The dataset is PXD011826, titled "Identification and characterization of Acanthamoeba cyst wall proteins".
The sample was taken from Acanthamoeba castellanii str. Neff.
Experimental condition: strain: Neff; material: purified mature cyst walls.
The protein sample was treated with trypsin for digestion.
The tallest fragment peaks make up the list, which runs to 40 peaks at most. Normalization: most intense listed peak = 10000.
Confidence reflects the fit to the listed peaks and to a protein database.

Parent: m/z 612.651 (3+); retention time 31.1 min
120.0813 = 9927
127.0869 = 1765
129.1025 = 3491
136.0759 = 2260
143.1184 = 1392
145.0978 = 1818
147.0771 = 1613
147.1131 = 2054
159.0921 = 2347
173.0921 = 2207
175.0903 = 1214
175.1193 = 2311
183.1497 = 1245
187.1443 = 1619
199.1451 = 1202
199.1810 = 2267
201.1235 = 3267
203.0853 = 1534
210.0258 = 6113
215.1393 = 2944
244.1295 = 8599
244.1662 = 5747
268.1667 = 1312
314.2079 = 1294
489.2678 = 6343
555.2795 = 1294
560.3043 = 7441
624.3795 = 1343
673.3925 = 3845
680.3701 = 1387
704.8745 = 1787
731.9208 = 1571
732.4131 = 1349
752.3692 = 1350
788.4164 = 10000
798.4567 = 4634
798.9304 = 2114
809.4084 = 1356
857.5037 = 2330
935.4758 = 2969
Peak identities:
- y1, 147.1131
- y2, 244.1662
- y5, 489.2678
- y6, 560.3043
- y7, 673.3925
- y8, 788.4164
- b2, 173.0921
- y1-H2O, 129.1025
- b3-H2O, 268.1667
- b6-H2O, 555.2795
- a2, 145.0978
- TL-CO internal, 187.1443
- TL internal, 215.1393
- immonium F, 120.0813
Possible peptides:
1. ATLGTELNTFDLAGSTPK: high
PTMs: none
Formula: C80H130N20O29
Monoisotopic mass: 1834.9313 Da
Share of listed intensity explained: 50%
Bonds covered: 7 of 17
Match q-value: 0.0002
Protein's organism: Acanthamoeba castellanii
Neutral mass: 1834.931 Da
Order taken from the database: A1-T2, L3-F10, G14-T16